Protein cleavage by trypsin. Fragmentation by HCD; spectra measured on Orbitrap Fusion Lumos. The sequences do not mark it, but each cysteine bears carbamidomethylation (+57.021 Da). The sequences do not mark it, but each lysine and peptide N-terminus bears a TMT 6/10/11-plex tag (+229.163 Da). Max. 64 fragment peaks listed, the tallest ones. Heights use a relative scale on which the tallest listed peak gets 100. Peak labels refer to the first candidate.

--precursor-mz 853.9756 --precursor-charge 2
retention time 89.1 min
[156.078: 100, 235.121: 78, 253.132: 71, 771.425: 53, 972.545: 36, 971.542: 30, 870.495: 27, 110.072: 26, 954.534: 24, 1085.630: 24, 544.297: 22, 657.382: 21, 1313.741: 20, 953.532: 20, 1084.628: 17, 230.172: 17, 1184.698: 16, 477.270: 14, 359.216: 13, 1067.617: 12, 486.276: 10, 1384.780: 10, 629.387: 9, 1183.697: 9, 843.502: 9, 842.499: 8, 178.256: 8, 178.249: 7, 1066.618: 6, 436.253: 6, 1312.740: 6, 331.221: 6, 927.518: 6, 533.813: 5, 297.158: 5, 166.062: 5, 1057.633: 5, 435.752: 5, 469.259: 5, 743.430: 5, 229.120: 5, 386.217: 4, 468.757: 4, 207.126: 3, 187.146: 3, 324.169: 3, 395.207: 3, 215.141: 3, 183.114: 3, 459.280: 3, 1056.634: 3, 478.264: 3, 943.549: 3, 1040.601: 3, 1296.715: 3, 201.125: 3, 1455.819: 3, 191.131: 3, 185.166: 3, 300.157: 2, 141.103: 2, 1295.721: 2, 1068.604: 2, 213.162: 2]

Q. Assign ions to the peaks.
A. 110.07 [Imm-H]; 156.08 [y(1)]; 183.11 [int VT-18]; 185.17 [int LV-28]; 187.15 [int TL-28]; 201.13 [int VT]; 213.16 [int LV]; 215.14 [int TL]; 229.12 [int VE]; 230.17 [whole tag]; 235.12 [y(2)-18]; 253.13 [y(2)]; 300.16 [int VEA]; 324.17 [y(3)]; 331.22 [a(1)]; 359.22 [b(1)]; 395.21 [y(4)]; 459.28 [a(2)]; 544.30 [b(3)]; 629.39 [a(4)]; 657.38 [b(4)]; 743.43 [a(5)]; 771.43 [b(5)]; 842.50 [a(6)]; 843.50 [a(6) isotope]; 870.50 [b(6)]; 943.55 [a(7)]; 953.53 [b(7)-18]; 971.54 [b(7)]; 972.55 [b(7) isotope]; 1056.63 [a(8)]; 1066.62 [b(8)-18]; 1084.63 [b(8)]; 1183.70 [b(9)]; 1295.72 [b(10)-17]; 1296.72 [b(10)-17 isotope]; 1312.74 [b(10)]

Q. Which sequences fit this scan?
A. EQGLNVTLVEAAPH (prob. 0.99)

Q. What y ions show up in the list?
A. y1, y2, y3 and y4.

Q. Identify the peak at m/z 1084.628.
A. m/z 1084.628 represents b(8), namely the first 8 residues (EQGLNVTL), charge 1+.

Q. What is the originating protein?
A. FAD-dependent pyridine nucleotide-disulphide oxidoreductase (Dhaf_1505, B8FP32), residues 172 to 185.